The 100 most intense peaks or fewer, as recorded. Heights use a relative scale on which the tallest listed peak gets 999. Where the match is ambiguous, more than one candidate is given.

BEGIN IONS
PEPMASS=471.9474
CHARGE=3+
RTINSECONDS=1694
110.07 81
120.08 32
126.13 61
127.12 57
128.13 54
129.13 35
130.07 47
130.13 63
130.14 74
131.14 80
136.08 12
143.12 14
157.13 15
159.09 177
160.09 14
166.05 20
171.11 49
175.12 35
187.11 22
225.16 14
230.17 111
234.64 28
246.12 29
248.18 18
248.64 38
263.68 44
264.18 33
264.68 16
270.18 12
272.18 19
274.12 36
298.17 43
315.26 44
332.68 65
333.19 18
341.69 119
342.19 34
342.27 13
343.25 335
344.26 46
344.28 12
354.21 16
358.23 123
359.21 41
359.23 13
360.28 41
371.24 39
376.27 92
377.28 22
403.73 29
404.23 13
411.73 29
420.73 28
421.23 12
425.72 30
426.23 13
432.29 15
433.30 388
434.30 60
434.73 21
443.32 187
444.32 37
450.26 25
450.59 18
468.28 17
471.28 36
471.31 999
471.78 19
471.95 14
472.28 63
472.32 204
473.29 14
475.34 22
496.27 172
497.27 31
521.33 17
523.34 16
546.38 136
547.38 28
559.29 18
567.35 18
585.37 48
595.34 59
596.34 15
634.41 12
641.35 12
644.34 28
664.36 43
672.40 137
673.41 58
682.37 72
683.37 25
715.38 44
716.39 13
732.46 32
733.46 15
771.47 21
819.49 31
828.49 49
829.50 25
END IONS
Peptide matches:
1) (tmt)-EHVSWIGK(tmt) (very strong, 99%)
Molecular formula: C60[13C]8H106N14[15N]2O16
Monoisotopic mass: 1412.8182 Da
Precursor error: +1.5 ppm
Protein match: Disulfide reductase (DQK91_21720, A0A6P1ZBR9)
Species: Oceanidesulfovibrio marinus
Assigned peaks: 376.27 y(1) +K(tmt), 433.30 y(2) +G, 546.38 y(3) +I, 732.46 y(4) +W, 819.49 y(5) +S, 359.21 b(1) +(tmt)-E, 496.27 b(2) +H, 248.64 b(2) 2+, 595.34 b(3) +V, 298.17 b(3) 2+, 682.37 b(4) +S, 341.69 b(4) 2+, 434.73 b(5) 2+ +W, 664.36 b(4)-H2O, 332.68 b(4)-H2O 2+, 425.72 b(5)-H2O 2+, 468.28 a(2), 567.35 a(3), 471.95 parent 3+, 143.12 internal-IG-CO, 171.11 internal-IG, 187.11 internal-VS, 246.12 internal-SW-CO, 274.12 internal-SW, 110.07 imm(H), 159.09 imm(W), 230.17 tag ion, 126.13 reporter, 127.12 reporter, 128.13 reporter, 129.13 reporter, 130.13 reporter, 130.14 reporter, 131.14 reporter, 160.09 imm(W) 13C, 333.19 b(4)-H2O 2+ 13C, 342.19 b(4) 2+ 13C, 377.28 y(1) 13C, 426.23 b(5)-H2O 2+ 13C, 434.30 y(2) 13C, 497.27 b(2) 13C, 547.38 y(3) 13C, 596.34 b(3) 13C, 683.37 b(4) 13C, 733.46 y(4) 13C

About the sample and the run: In terms of species, the sample is from Oceanidesulfovibrio marinus. Digestion was done with trypsin. MS/MS on Q Exactive Plus, fragmentation by HCD.